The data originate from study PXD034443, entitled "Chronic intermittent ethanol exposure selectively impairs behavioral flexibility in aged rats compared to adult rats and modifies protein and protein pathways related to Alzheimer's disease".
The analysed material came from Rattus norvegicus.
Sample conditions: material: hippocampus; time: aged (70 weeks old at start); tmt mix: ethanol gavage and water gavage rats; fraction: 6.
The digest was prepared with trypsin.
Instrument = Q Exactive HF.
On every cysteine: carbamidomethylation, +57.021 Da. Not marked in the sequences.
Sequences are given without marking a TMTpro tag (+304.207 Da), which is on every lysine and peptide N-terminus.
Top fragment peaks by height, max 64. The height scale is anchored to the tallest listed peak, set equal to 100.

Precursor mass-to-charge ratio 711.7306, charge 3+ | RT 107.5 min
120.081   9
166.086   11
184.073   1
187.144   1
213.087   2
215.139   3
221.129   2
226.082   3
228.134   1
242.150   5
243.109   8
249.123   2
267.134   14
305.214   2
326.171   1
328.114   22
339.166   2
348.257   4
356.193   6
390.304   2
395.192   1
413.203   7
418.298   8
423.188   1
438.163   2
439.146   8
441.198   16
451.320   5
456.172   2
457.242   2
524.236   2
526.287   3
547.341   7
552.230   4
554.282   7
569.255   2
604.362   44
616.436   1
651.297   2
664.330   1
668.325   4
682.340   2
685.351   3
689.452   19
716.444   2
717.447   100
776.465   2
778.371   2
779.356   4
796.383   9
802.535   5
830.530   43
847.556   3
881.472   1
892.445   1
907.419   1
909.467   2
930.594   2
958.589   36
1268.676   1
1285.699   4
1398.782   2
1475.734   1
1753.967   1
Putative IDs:
#1 LEGLIQPDDLINQLTF: very strong, 99%
Calculated monoisotopic mass: 2132.1690 Da | Mass error: +0.5 ppm | Backbone bonds with an ion: 11 of 15 | Order taken from the database: P7-D9, I11-Q13
Peak identities: 120.081 immonium F, 166.086 y1, 187.144 int. LT-CO, 213.087 int. PD, 215.139 int. LT, 228.134 int. IN, 242.150 int. IQ, 243.109 int. NQ, 249.123 y2-H2O, 267.134 y2, 305.214 tag ion, 328.114 int. PDD, 356.193 int. INQ, 390.304 a1, 418.298 b1, 441.198 int. PDDL, 456.172 int. QPDD, 457.242 int. NQLT, 547.341 b2, 554.282 int. PDDLI, 604.362 b3, 668.325 int. PDDLIN, 689.452 a4, 717.447 b4, 802.535 a5, 830.530 b5, 930.594 a6, 958.589 b6, 1268.676 b9-NH3, 1285.699 b9, 1398.782 b10, 1753.967 b13